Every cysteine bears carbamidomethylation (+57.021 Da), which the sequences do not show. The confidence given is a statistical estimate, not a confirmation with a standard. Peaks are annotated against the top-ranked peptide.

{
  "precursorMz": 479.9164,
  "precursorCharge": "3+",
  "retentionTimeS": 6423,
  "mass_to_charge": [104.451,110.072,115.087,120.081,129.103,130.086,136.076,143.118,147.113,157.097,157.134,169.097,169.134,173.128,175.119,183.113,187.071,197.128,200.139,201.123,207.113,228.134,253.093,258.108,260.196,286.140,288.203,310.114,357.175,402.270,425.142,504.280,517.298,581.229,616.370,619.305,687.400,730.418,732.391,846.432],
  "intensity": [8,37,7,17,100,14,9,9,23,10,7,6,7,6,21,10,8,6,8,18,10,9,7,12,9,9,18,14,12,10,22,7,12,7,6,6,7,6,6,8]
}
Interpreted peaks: 129.103: a2, 110.072: imm(H), 147.113: y1, 425.142: int(DGHD), 130.086: y1-NH3, 310.114: int(DGH), 258.108: int(DAA), 357.175: int(DVAA), 517.298: y5, 157.097: b2, 402.270: y4, 260.196: y2, 286.140: int(DVA), 187.071: int(DA), 253.093: int(HD), 581.229: b6, 687.400: y7, 616.370: y6
Call: GVDGHDVAAVDAAIK 99%
PTMs: none | Precursor error: +1.0 ppm | Explained intensity: 61% | Source protein: Transketolase (tkt, A0ABR4R9H4) | Residues: 230-244 | Taxon: Bordetella bronchiseptica | Observed mass: 1436.727 Da
Probable second peptide in the scan: INIDTDIR (2+), giving 175.119: y1, 228.134: b2, 288.203: y2, 504.280: y4, 619.305: y5, 732.391: y6, 846.432: y7

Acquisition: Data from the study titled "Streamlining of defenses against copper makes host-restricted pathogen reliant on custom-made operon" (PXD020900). Source species: Bordetella bronchiseptica. Conditions of this sample: material: cells; medium: Stainer-Scholte medium. The digesting enzyme was trypsin. Acquisition was done on Q Exactive.